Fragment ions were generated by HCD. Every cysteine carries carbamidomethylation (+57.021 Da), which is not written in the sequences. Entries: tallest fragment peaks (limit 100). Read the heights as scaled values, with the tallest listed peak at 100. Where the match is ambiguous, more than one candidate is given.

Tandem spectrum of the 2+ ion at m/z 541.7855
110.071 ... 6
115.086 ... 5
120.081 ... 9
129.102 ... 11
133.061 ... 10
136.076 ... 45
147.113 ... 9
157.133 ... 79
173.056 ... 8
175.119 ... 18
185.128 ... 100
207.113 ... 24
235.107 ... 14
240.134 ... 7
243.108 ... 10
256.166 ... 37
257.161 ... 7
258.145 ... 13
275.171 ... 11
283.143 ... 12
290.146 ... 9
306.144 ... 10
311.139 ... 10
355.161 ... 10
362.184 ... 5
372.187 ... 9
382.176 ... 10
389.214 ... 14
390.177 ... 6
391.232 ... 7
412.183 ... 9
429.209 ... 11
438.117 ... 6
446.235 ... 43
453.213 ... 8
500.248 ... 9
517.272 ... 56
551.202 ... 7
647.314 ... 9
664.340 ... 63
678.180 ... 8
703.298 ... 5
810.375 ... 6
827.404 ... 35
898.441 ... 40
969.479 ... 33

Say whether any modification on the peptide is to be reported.
Modifications to report: none.

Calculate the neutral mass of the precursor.
1081.556 Da, obtained as 2 × (m/z − 1.00728).

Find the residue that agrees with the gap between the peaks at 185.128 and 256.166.
With a residue mass of 71.037, alanine (A) matches the gap of 71.038.

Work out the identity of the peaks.
y1 147.113, y2 275.171, y3 389.214, y4 446.235, y5 517.272, y6 664.340, y7 827.404, y8 898.441, y9 969.479, b2 185.128, b3 256.166, y1-H2O 129.102, y2-H2O 257.161, y2-NH3 258.145, y3-NH3 372.187, y4-NH3 429.209, y5-NH3 500.248, y6-NH3 647.314, y7-NH3 810.375, a2 157.133, int(AY-CO) 207.113, int(AY) 235.107, int(NQ) 243.108, int(YF-CO) 283.143, int(AAY) 306.144, int(YF) 311.139, int(AYF) 382.176, int(FAGN) 390.177, int(AAYF) 453.213, Imm-F 120.081, Imm-Y 136.076

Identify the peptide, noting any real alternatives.
#1 IAAYFAGNQK, very high

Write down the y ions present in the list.
y1, y2, y3, y4, y5, y6, y7, y8 and y9.

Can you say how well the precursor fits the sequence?
Calculated m/z 541.7851 implies an error of +0.7 ppm.

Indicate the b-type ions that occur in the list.
b2 and b3.

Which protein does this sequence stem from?
Arfaptin-1 (ARFIP1, P53367), residues 337 to 346.